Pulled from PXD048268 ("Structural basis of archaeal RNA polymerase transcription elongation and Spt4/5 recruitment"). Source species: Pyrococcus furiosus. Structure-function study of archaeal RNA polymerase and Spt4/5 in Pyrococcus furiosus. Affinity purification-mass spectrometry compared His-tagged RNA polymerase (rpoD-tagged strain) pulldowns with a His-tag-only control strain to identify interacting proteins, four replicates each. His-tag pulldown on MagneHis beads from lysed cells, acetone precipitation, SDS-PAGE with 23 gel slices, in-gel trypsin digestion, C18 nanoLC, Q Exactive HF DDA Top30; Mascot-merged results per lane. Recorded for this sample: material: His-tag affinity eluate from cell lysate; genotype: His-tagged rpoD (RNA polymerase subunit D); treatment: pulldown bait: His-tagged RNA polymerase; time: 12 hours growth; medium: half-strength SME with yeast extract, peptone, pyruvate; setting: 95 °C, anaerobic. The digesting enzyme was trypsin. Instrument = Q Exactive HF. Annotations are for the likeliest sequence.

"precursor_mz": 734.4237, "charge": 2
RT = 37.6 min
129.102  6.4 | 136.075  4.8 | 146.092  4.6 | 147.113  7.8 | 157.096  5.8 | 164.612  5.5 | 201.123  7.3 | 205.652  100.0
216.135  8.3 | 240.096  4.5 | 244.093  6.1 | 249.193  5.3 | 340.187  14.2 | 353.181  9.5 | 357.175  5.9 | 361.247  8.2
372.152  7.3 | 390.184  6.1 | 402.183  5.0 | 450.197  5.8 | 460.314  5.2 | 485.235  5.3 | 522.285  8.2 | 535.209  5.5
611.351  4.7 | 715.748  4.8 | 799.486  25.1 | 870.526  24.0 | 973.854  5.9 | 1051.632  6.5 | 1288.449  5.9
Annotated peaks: y1 147.113, y3 361.247, y4 460.314, y7 799.486, y8 870.526, b3 357.175, b4 485.235, y1-H2O 129.102, a2 201.123, internal PEI 340.187, internal DQQ 372.152
Assignment: LDQQLAPEIVTIK
Match probability: 99%
Other candidates: none found
Precursor mass error: -1.1 ppm
Explained intensity: 35%
Cleavages seen: 7 of 12
Source protein: TldE-like protein (PFDSM3638_05400, A0A5C0XNI3)
Location: 256-268
Species: Pyrococcus furiosus
Precursor neutral mass: 1466.833 Da
Residues whose order the peaks leave open: L1-Q3, P7-I9, T11-I12